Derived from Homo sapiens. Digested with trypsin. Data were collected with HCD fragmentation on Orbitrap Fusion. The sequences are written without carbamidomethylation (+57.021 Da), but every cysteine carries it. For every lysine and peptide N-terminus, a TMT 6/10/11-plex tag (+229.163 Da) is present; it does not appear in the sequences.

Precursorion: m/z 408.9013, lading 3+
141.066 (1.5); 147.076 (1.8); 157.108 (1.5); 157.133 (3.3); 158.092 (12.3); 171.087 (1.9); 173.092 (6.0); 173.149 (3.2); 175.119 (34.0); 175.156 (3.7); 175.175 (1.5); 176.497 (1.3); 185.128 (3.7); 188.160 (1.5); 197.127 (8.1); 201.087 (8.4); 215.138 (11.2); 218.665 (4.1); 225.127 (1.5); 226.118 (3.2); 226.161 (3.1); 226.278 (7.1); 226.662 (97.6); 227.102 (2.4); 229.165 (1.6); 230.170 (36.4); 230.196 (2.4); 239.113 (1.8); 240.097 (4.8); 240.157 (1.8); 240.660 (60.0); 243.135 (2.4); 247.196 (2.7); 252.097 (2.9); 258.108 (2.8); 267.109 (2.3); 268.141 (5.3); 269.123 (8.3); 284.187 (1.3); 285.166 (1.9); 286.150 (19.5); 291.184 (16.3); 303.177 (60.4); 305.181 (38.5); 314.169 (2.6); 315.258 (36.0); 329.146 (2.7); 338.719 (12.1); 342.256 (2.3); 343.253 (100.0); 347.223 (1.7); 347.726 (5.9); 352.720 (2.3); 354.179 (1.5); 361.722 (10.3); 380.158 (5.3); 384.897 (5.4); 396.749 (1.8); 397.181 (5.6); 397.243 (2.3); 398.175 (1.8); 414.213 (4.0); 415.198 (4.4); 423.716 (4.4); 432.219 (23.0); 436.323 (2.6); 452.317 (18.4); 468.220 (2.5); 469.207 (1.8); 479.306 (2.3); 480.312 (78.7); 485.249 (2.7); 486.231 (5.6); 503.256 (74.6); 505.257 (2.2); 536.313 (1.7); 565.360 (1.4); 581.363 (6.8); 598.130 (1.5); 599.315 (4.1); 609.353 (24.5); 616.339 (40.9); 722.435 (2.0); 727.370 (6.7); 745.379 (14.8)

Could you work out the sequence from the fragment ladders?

Taking the precursor at m/z 408.9013 with its charge of 3+, we get a neutral mass of 1223.682 Da.

From the C-terminus, the y series, with water plus one proton (19.018) as its origin:
y1 175.119: +156.101 = R
y2 303.177: +128.058 = Q
y3 432.219: +129.042 = E
y4 503.256: +71.037 = A
y5 616.339: +113.083 = L/I
y6 745.379: +129.040 = E
MH+ exceeds the last y ion by 479.31, corresponding to maybe H + L/I, after taking off the terminal +229.16; order not shown

b series read N-terminus first; origin at a proton (1.007):
b1 343.253: +342.246 = L/I with the terminal +229.16
b2 480.312: +137.059 = H
b3 609.353: +129.041 = E
b4 722.435: +113.082 = L/I

matched_peptide = LHELAEQR; calculated_mass = 1223.683 Da. The ladders do not distinguish L from I.

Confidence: firm
Peak annotations:
- b1, 343.253
- b2, 480.312
- y4, 503.256
- y2, 303.177
- b2++, 240.660
- y5, 616.339
- b3++, 305.181
- whole tag, 230.170
- a1, 315.258
- y1, 175.119
- b3, 609.353
- y3, 432.219
- y2-NH3, 286.150
- a2, 452.317
- y6, 745.379
- y1-NH3, 158.092
- internal-EL-CO, 215.138
- b4++, 361.722
- internal-AE, 201.087
- a3, 581.363
- y6-H2O, 727.370
- internal-AE-CO, 173.092
- y4-NH3, 486.231
- internal-EQ-H2O, 240.097
- y5-NH3, 599.315
- y3-H2O, 414.213
- internal-LA, 185.128
- internal-LA-CO, 157.133
- internal-EQ, 258.108
- internal-AEQ, 329.146
- y4-H2O, 485.249
- internal-ELA, 314.169
- internal-EL, 243.135
- b5++, 397.243
- internal-HE, 267.109
- b4-H2O++, 352.720
- b4, 722.435
- y2-H2O, 285.166
- internal-HE-CO, 239.113
- y1-H2O, 157.108